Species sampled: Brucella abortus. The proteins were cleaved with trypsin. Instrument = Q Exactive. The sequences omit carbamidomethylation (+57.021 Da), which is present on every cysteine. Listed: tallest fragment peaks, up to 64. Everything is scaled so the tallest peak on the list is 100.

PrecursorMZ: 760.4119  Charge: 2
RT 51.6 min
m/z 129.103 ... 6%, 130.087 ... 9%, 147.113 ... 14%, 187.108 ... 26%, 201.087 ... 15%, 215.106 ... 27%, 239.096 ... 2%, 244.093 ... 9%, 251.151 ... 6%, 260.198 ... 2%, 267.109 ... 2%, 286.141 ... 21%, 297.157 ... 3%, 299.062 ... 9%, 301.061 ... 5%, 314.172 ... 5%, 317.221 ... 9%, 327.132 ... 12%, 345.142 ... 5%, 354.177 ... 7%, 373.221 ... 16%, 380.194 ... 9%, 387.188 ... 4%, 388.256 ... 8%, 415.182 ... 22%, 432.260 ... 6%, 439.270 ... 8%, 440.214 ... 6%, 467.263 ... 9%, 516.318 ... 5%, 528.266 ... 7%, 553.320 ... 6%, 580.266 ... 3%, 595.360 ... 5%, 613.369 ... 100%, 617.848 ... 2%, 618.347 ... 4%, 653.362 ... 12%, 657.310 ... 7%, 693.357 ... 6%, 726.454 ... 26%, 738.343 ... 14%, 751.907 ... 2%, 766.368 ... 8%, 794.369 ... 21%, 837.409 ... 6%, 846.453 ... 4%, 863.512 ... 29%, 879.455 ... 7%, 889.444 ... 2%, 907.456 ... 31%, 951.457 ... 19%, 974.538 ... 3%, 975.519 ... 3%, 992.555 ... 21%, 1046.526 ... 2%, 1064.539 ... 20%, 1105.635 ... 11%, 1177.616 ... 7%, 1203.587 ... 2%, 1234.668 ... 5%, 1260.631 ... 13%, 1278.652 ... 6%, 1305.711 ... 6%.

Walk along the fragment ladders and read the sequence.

Charge 2+ and m/z 760.4119 put the neutral mass of the precursor at 1518.809 Da.

y series, C-terminal end first, starting from the mass of water plus a proton (19.018):
y1 147.113: +128.095 = K
y2 260.198: +113.085 = L/I
y3 317.221: +57.023 = G
y4 388.256: +71.035 = A
y ion 516.318: +128.062 = maybe Q, or A + G; order not shown
y ion 613.369: +97.051 = P
y ion 726.454: +113.085 = L/I
y ion 863.512: +137.058 = H
y ion 992.555: +129.043 = E
y ion 1105.635: +113.080 = L/I
y ion 1234.668: +129.033 = E
y ion 1305.711: +71.043 = A
Spacing between the final y ion and MH+: 214.11 = maybe D + V; order not shown

The b-ion series, read from the N-terminus, with a start of 1.007 (one proton):
b2 215.106: +214.099 = maybe D + V; order not shown
b3 286.141: +71.035 = A
b4 415.182: +129.041 = E
b5 528.266: +113.084 = L/I
b6 657.310: +129.044 = E
b7 794.369: +137.059 = H
b8 907.456: +113.087 = L/I
b ion 1260.631: +353.175 = an unread stretch
Last b -> MH+ - H2O (whole peptide): 241.17 = maybe K + L/I; order not shown

What the steps support is (214.099 Da)AELEHLP(128.062 Da)AGLK; they leave the rest open. Read L as L or I.

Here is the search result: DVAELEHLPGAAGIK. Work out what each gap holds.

Gap 214.099 -> DV (214.095)
Gap 128.062 -> GA (128.059)
Calculated mass 1518.804 Da; observed 1518.809 Da.

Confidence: 99%
Identified fragments: 129.10 (y_1-H2O), 130.09 (y_1-NH3), 147.11 (y_1), 187.11 (a_2), 201.09 (int. AE), 215.11 (b_2), 251.15 (int. HL), 260.20 (y_2), 267.11 (int. EH), 286.14 (b_3), 297.16 (int. PGAA), 314.17 (int. AEL), 317.22 (y_3), 354.18 (int. PGAAG), 380.19 (int. LEH), 387.19 (a_4), 388.26 (y_4), 415.18 (b_4), 432.26 (y_9²⁺), 467.26 (int. PGAAGI), 516.32 (y_6), 528.27 (b_5), 553.32 (y_11²⁺), 613.37 (y_7), 617.85 (y_12²⁺), 653.36 (y_13²⁺), 657.31 (b_6), 726.45 (y_8), 751.91 (precursor-NH3²⁺), 794.37 (b_7), 863.51 (y_9), 879.46 (a_8), 889.44 (b_8-H2O), 907.46 (b_8), 974.54 (y_10-H2O), 975.52 (y_10-NH3), 992.56 (y_10), 1105.64 (y_11), 1234.67 (y_12), 1260.63 (b_13), 1305.71 (y_13)